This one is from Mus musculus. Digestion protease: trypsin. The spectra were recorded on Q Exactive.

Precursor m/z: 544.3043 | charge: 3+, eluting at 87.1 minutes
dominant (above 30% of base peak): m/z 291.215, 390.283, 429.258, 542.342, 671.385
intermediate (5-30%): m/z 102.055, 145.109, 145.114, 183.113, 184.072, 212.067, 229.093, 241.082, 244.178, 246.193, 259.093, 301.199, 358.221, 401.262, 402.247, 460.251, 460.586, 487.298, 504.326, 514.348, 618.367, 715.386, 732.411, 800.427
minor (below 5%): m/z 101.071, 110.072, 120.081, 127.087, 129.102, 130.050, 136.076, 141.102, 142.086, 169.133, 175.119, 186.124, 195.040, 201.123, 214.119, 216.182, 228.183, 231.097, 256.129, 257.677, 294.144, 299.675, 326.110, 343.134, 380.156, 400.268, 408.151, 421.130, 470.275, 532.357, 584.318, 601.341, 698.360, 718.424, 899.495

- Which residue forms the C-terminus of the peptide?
  Lysine, K.

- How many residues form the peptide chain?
  12 residues.

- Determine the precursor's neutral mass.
  By the relation M = (m/z − 1.00728) × 3, M is 1629.891 Da.

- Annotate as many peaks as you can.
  [(291.215, "y1"), (390.283, "y2"), (504.326, "y3"), (618.367, "y4"), (732.411, "y5"), (244.178, "b1"), (358.221, "b2"), (429.258, "b3"), (542.342, "b4"), (671.385, "b5"), (800.427, "b6"), (899.495, "b7"), (487.298, "y3-NH3"), (601.341, "y4-NH3"), (715.386, "y5-NH3"), (216.182, "a1"), (401.262, "a3"), (514.348, "a4"), (186.124, "VN-CO internal"), (214.119, "VN internal"), (229.093, "NN internal"), (231.097, "EE-CO internal"), (241.082, "EE-H2O internal"), (259.093, "EE internal"), (343.134, "NNN internal"), (102.055, "Imm-E"), (145.109, "cleaved tag")]

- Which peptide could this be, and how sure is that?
  [iTRAQ4plex]-VNAIEEVNNNVK[iTRAQ4plex]
Estimated probability: 0.99

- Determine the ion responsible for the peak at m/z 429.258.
  Ion b3 is the peak at m/z 429.258: the first 3 residues (VNA), charge 1+.